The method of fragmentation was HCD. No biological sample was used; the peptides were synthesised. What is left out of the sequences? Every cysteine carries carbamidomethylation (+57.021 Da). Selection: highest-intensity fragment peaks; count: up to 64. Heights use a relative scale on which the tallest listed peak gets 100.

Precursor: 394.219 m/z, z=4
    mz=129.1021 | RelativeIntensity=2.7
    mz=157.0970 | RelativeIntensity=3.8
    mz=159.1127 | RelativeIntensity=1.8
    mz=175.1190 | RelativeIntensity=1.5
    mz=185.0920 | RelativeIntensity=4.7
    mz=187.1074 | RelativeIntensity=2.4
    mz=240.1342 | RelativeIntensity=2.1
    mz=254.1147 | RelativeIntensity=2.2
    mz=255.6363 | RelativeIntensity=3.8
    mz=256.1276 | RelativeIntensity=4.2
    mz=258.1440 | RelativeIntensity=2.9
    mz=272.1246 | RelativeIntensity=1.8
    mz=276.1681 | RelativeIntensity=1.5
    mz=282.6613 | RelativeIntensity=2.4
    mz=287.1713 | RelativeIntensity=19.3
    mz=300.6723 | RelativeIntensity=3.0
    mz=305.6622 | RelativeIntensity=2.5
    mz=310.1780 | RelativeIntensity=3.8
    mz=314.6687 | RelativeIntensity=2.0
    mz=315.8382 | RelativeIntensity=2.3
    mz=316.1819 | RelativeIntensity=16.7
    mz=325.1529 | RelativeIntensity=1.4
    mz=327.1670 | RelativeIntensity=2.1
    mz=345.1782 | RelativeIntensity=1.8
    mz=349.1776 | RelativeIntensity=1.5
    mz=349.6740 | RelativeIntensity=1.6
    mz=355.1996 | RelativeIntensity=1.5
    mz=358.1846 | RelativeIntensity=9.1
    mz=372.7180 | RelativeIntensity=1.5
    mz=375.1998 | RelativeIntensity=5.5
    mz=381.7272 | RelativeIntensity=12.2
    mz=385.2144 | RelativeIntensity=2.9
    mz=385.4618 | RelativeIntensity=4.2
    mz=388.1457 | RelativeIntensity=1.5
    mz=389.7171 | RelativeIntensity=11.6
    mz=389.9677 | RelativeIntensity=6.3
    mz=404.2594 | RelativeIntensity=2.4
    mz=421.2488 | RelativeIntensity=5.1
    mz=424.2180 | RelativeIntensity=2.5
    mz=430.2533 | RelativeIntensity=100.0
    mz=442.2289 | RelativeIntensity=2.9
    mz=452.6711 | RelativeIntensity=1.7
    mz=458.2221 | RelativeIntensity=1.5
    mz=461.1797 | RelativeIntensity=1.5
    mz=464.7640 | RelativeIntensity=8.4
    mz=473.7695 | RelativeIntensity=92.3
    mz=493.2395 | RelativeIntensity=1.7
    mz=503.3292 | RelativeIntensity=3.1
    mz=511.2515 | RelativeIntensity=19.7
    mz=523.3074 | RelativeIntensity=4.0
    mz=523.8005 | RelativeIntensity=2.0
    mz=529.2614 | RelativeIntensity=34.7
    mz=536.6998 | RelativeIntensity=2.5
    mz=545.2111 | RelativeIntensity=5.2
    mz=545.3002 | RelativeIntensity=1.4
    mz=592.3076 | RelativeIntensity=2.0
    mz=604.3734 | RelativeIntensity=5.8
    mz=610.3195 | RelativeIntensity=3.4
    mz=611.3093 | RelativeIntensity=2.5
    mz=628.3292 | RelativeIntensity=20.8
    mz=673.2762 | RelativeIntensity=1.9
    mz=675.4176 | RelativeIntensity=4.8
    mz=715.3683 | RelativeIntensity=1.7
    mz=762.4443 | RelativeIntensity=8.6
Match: KEPSSVSPSATVKTR, probability 99%
Modified residues: none; Share of listed intensity explained: 88%
Explained peaks:
  175.12 y(1)
  276.17 y(2)
  404.26 y(3)
  503.33 y(4)
  604.37 y(5)
  675.42 y(6)
  762.44 y(7)
  381.73 y(7)^2
  430.25 y(8)^2
  287.17 y(8)^3
  473.77 y(9)^2
  316.18 y(9)^3
  523.31 y(10)^2
  258.14 b(2)
  355.20 b(3)
  442.23 b(4)
  529.26 b(5)
  628.33 b(6)
  314.67 b(6)^2
  715.37 b(7)
  358.18 b(7)^2
  372.72 y(7)-18^2
  421.25 y(8)-18^2
  464.76 y(9)-18^2
  240.13 b(2)-18
  424.22 b(4)-18
  511.25 b(5)-18
  256.13 b(5)-18^2
  610.32 b(6)-18
  611.31 b(6)-17
  305.66 b(6)-18^2
  349.18 b(7)-18^2
  349.67 b(7)-17^2
  389.72 parent-18^4
  157.10 int. PS-28
  159.11 int. SV-28
  185.09 int. PS
  187.11 int. SV
  254.11 int. PSS-18
  272.12 int. PSS
  458.22 int. PSSVS
  389.97 parent-18^4+i